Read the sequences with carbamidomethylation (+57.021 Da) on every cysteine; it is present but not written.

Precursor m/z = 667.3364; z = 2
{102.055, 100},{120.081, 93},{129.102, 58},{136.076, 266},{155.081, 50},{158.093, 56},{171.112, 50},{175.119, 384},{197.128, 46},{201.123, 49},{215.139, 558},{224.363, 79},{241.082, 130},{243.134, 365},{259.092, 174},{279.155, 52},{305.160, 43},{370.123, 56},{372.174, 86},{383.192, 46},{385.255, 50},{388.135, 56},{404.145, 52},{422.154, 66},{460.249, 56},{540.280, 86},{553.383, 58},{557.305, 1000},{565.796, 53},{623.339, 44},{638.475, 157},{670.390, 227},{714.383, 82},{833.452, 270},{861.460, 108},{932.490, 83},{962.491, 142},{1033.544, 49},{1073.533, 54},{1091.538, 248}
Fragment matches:
| m/z | ion |
|---|---|
| 175.119 | y1 +R |
| 460.249 | y4 +GLD |
| 557.305 | y5 +P |
| 279.155 | y5^2 |
| 670.390 | y6 +L |
| 833.452 | y7 +Y |
| 962.491 | y8 +E |
| 1091.538 | y9 +E |
| 243.134 | b2 +LE |
| 372.174 | b3 +E |
| 158.093 | y1-NH3 |
| 540.280 | y5-NH3 |
| 1073.533 | y9-H2O |
| 215.139 | a2 |
| 155.081 | int. PG |
| 171.112 | int. GL |
| 241.082 | int. EE-H2O |
| 259.092 | int. EE |
| 370.123 | int. EEE-H2O |
| 383.192 | int. PGLD |
| 388.135 | int. EEE |
| 404.145 | int. EEY-H2O |
| 422.154 | int. EEY |
| 102.055 | immonium E |
| 136.076 | immonium Y |
Matches:
1. LEEEYLPGLDR | 99%
Modifications: none; Chemical formula: C59H92N14O21; Calculated monoisotopic mass: 1332.6561 Da; Error: +1.6 ppm; Species: Streptomyces peucetius; Order taken from the database: L1-E2, G8-D10

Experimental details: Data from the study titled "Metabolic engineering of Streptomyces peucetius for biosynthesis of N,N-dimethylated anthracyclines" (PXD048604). Sample source (organism): Streptomyces peucetius subsp. caesius. Proteins were proteolysed with trypsin. Spectra from Q Exactive HF, fragmentation method HCD.